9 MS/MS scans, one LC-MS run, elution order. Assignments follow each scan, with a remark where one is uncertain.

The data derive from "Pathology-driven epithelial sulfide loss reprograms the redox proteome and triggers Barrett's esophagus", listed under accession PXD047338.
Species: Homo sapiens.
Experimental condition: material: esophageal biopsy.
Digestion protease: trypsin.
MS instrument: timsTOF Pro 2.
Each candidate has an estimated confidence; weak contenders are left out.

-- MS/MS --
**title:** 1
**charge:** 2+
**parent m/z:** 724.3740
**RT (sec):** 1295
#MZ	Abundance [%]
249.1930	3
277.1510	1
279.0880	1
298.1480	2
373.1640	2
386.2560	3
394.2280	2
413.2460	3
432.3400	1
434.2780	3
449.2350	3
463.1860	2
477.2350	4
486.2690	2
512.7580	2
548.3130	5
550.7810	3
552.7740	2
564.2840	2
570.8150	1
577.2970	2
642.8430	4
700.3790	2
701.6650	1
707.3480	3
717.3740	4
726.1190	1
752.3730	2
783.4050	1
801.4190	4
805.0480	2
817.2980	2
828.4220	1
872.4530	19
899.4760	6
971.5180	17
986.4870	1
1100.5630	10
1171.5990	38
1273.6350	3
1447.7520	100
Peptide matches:
  YLAEVATGD(-h2o)DKKR, probability 0.40
  YLAEVATGDD(-h2o)KKR, probability 0.40
  YLAEVAT(-h2o)GDDKKR, probability 0.10
The peaks do not settle the modification site.
Protein match: 14-3-3 protein sigma (SFN, P31947)
Fragment matches (top candidate): 277.1510: b2; 449.2350: a4; 477.2350: b4; 486.2690: y9++; 550.7810: y10++; 577.2970: y11-H2O++; 642.8430: y12++; 700.3790: y6; 783.4050: y7-H2O; 801.4190: y7; 872.4530: y8; 971.5180: y9; 1100.5630: y10; 1171.5990: y11; 1273.6350: b12; 1447.7520: precursor

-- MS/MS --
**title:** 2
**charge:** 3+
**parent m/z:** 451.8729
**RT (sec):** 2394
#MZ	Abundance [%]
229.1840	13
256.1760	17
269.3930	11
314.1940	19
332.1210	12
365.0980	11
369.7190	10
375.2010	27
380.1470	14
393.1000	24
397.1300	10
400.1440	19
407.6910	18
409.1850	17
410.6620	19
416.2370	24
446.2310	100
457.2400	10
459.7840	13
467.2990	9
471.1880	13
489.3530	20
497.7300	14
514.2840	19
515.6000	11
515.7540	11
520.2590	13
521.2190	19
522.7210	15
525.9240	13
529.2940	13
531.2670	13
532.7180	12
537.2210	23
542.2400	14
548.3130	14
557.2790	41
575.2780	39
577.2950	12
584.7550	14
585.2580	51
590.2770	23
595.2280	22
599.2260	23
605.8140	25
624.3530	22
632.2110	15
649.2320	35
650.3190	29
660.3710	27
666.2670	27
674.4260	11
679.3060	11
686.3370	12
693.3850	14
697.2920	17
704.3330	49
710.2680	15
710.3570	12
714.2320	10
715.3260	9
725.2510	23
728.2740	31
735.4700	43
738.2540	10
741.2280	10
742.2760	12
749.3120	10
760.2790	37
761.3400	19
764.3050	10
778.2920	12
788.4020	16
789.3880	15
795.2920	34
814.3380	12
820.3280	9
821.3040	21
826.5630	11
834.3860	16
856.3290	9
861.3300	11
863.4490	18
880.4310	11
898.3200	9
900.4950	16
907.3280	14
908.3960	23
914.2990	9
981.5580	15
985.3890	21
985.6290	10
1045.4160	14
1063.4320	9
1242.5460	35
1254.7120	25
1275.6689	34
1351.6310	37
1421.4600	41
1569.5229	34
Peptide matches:
  LAALEQEEAEAR plus an aluminium ion in place of three protons (+23.958 Da), site not determined, probability 0.90
Protein match: Periplakin (PPL, O60437)
Fragment matches: 375.2010: y3; 407.6910: y7-H2O++; 446.2310: y4; 557.2790: y5-H2O; 575.2780: y5; 585.2580: y10++; 650.3190: b6; 704.3330: y6; 761.3400: b7-H2O; 908.3960: b8; 985.3890: y8

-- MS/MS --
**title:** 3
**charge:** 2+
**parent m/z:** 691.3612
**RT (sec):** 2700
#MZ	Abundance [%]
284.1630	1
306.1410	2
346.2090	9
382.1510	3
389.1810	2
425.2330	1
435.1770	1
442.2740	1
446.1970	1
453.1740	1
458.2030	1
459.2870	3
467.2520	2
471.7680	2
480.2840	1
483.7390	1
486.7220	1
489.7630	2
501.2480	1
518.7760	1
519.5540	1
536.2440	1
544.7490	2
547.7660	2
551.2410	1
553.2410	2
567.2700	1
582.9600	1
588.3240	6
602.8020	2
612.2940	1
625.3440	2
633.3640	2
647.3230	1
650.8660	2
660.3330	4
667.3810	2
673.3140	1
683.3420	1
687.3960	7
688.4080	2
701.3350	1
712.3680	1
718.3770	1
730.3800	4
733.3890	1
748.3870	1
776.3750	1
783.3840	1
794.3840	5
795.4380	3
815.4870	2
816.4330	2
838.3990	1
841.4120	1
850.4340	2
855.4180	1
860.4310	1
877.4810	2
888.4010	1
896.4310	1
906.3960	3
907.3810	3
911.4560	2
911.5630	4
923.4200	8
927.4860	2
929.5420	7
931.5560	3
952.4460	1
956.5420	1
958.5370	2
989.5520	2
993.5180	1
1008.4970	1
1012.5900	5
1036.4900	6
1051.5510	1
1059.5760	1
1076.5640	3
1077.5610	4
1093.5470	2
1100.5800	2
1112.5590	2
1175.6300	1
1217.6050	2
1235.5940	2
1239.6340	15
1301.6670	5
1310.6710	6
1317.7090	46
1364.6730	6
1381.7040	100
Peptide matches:
  AAYM(ox)NKVELQAK, probability 0.99
Elemental formula: C60H100N16O19S
Mass error: +0.5 ppm
Fragment matches: 306.1410: b3; 346.2090: y3; 389.1810: b7-NH3++; 453.1740: b4; 459.2870: y4; 553.2410: internal YM(ox)NK; 588.3240: y5; 647.3230: y11-NH3++; 687.3960: y6; 730.3800: b7-CH4SO; 776.3750: b7-H2O; 794.3840: b7; 815.4870: y7; 906.3960: b8-NH3; 923.4200: b8; 929.5420: y8; 1036.4900: b9; 1076.5640: y9; 1077.5610: y9 isotope; 1175.6300: y10-CH4SO; 1235.5940: b11; 1239.6340: y10; 1310.6710: y11; 1381.7040: precursor

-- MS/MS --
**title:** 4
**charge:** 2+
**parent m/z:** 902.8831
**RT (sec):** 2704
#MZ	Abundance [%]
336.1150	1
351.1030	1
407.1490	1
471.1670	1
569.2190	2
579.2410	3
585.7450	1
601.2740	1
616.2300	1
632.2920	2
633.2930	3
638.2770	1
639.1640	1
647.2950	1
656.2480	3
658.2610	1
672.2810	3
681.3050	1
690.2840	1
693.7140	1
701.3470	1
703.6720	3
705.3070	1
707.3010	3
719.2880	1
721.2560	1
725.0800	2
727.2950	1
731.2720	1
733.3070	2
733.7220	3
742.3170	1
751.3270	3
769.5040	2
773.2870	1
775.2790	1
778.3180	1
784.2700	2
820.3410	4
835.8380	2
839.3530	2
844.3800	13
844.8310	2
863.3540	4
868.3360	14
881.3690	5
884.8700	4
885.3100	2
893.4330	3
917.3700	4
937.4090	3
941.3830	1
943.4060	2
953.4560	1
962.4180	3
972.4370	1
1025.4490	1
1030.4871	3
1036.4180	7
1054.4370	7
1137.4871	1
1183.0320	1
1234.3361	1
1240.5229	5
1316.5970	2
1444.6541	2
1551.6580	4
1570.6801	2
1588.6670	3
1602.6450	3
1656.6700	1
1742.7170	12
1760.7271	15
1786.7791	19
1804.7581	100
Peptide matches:
  TDYNASVSVPDSSGPER and an aluminium ion in place of three protons (+23.958 Da), position not fixed by the fragments, probability 0.40
Fragment matches: 569.2190: y5; 647.2950: y13-H2O++; 656.2480: y6; 733.3070: b7-H2O; 751.3270: b7; 820.3410: b8-H2O; 868.3360: y8; 937.4090: b9; 1036.4180: y10-H2O; 1054.4370: y10; 1240.5229: y12; 1570.6801: y15-H2O; 1588.6670: y15

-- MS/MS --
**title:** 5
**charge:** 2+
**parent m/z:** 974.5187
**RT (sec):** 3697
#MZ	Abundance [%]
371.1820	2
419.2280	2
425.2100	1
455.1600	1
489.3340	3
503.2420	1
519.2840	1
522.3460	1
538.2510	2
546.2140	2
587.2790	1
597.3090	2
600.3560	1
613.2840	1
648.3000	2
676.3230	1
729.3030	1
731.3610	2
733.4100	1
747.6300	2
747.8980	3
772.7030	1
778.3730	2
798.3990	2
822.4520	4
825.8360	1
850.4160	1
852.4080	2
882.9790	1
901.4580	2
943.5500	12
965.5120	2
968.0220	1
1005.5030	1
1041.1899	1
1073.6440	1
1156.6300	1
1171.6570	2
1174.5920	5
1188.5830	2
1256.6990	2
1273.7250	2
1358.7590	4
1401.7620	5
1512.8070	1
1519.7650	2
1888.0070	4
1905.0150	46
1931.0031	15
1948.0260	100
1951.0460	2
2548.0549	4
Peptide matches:
  AAYLQETGK(carb)PLDETLKK, probability 0.40
Fragment matches: 419.2280: b4; 489.3340: y4; 676.3230: b6; 733.4100: y6; 901.4580: b16++; 943.5500: y8; 965.5120: precursor-H2O++; 1005.5030: b9; 1171.6570: y10; 1401.7620: y12; 1512.8070: y13-NH3; 1948.0260: precursor

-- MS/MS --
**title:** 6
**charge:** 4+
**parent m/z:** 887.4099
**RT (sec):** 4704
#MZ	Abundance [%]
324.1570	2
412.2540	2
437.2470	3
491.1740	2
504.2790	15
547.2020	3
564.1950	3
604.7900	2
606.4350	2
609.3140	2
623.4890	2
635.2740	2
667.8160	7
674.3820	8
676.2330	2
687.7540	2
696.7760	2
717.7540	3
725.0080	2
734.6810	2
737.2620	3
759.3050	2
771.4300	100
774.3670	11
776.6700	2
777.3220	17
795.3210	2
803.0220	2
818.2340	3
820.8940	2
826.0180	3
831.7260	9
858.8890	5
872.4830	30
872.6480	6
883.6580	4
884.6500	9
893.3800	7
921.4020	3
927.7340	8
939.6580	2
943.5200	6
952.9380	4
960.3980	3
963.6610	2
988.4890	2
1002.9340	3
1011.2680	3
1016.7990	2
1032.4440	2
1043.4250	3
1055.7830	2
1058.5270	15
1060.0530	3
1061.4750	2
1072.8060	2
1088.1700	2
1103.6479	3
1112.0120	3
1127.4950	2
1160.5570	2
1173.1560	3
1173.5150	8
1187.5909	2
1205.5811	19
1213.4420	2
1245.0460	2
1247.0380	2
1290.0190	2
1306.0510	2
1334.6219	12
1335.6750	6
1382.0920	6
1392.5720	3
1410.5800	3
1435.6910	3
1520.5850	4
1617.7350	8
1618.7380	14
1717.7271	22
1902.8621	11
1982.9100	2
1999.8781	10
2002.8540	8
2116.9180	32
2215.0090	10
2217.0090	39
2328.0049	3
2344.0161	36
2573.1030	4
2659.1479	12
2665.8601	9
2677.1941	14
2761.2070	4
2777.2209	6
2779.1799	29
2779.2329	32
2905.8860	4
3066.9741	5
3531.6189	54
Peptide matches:
  NHE(me)EEMKEFSNQVVGQVNVEM(ox)DATPGIDLTR, probability 0.10
  NHEE(me)EMKEFSNQVVGQVNVEM(ox)DATPGIDLTR, probability 0.10
  NHEEE(me)MKEFSNQVVGQVNVEM(ox)DATPGIDLTR, probability 0.10
  NHEEEMKE(me)FSNQVVGQVNVEM(ox)DATPGIDLTR, probability 0.10
The peaks do not settle the modification site.
Fragment matches (top candidate): 504.2790: y4; 667.8160: y12++; 674.3820: y6; 759.3050: b12++; 771.4300: y7; 774.3670: y14++; 872.4830: y8; 943.5200: y9; 1058.5270: y10; 1187.5909: y11-H2O; 1205.5811: y11; 1245.0460: b21++; 1334.6219: y12; 1982.9100: b17-NH3; 1999.8781: b17

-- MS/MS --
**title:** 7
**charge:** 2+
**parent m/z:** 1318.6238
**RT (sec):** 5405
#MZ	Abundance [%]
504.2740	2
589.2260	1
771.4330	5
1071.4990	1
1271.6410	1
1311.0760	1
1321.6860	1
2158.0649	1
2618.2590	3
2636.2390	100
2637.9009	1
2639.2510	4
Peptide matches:
  EFSN(deam)QVVGQVNVEM(ox)DATPGIDLTR, probability 0.40
  EFSNQ(deam)VVGQVNVEM(ox)DATPGIDLTR, probability 0.10
The peaks do not settle the modification site.
Fragment matches (top candidate): 504.2740: y4; 589.2260: b5-H2O; 771.4330: y7; 1071.4990: b10-H2O; 2158.0649: y20; 2636.2390: precursor

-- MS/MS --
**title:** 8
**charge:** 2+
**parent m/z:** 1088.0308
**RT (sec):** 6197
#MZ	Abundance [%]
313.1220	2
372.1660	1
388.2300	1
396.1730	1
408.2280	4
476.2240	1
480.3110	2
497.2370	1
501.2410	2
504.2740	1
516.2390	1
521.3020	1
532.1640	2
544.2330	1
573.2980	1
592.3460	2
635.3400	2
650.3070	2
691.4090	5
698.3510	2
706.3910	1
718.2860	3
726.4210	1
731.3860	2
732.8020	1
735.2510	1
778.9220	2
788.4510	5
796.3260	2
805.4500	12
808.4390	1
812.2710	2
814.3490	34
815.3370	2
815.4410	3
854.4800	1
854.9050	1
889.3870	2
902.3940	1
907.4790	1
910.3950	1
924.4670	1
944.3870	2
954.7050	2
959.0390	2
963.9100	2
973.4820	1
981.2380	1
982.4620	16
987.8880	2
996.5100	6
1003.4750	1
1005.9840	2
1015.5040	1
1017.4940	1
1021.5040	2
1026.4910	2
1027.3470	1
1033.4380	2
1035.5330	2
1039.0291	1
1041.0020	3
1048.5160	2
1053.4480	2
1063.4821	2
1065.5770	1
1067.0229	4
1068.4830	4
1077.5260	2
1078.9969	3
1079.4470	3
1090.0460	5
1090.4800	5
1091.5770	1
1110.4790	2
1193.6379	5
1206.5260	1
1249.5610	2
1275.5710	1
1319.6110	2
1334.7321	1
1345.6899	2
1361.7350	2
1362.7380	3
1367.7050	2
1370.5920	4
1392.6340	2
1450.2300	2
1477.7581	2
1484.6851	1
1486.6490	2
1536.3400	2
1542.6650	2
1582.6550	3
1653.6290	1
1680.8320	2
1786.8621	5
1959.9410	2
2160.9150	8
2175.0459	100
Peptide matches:
  AVPNPVINPYQPAPPSGYFM(ox), probability 0.30
  AVPNPVINPYQPAP(ox)PSGYFM, probability 0.05
  AVPNPVINPYQPAPP(ox)SGYFM, probability 0.05
The peaks do not settle the modification site.
Fragment matches (top candidate): 313.1220: y2; 691.4090: b7; 796.3260: y7-H2O; 805.4500: b8; 814.3490: y7; 1065.5770: b10; 1110.4790: y10; 1193.6379: b11; 1361.7350: b13; 1362.7380: b13 isotope; 1370.5920: y12

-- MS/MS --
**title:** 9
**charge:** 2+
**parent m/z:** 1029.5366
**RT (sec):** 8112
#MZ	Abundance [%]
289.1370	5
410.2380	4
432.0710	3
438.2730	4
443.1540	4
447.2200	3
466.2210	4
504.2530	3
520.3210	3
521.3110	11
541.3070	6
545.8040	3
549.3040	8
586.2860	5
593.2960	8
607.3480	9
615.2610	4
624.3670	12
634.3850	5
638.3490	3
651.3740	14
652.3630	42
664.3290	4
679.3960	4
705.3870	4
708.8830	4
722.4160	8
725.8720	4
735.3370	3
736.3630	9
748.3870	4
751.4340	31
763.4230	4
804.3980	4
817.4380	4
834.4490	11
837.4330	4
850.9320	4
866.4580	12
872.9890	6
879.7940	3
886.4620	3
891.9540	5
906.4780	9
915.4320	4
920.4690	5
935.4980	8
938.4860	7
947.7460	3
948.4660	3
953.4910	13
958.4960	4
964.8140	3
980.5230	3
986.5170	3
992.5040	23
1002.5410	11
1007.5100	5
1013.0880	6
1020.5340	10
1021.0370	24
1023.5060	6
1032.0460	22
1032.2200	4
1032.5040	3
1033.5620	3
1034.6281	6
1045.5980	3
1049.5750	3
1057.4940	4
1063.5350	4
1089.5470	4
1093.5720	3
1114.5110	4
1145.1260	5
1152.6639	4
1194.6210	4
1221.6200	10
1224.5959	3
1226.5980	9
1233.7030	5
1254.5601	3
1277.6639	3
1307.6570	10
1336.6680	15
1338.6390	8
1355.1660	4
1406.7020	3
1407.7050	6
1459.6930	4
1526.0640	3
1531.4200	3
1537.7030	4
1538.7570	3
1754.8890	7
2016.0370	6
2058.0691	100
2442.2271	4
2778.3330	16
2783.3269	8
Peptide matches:
  VE(-h2o)LEAKVDSLNDEINFLK, probability 0.15
  VELE(-h2o)AKVDSLNDEINFLK, probability 0.15
The peaks do not settle the modification site.
Fragment matches (top candidate): 521.3110: y4; 624.3670: a6; 634.3850: y5; 652.3630: b6; 751.4340: b7; 763.4230: y6; 866.4580: b8; 935.4980: b9-H2O; 953.4910: b9; 992.5040: y8; 1020.5340: precursor-H2O++; 1021.0370: precursor-NH3++; 1307.6570: y11; 1406.7020: y12; 2058.0691: precursor